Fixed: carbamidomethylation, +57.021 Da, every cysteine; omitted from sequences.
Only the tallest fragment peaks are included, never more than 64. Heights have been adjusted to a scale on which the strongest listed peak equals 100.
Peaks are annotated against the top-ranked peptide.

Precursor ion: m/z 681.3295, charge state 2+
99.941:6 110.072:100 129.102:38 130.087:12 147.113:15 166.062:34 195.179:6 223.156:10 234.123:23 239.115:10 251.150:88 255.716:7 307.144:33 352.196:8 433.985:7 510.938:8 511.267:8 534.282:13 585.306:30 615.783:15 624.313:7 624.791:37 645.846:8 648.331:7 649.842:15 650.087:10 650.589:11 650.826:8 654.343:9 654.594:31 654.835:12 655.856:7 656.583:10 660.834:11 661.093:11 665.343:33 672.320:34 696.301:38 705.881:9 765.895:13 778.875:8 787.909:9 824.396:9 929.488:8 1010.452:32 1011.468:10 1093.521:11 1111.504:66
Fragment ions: 147.113 -> y_1 | 307.144 -> y_2 | 696.301 -> y_5 | 824.396 -> y_6 | 1010.452 -> y_8 | 1111.504 -> y_9 | 624.791 -> y_10 2+ | 251.150 -> b_2 | 352.196 -> b_3 | 129.102 -> y_1-H2O | 130.087 -> y_1-NH3 | 615.783 -> y_10-H2O 2+ | 223.156 -> a_2 | 672.320 -> p-H2O 2+ | 239.115 -> int(HT) | 110.072 -> imm. H
Leading candidate: IHTGEKPYECK (65%) or LHTGEKPYECK (30%)
The I/L forms fit the peaks equally well.
Neutral mass: 1360.644 Da

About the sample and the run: Species of origin: Homo sapiens. Sample details: strain: U2OS; treatment: untreated; time: 0 h; extract: His10-SUMO-2 conjugate purification (denaturing). Proteolysis: trypsin. The fragmentation method was HCD.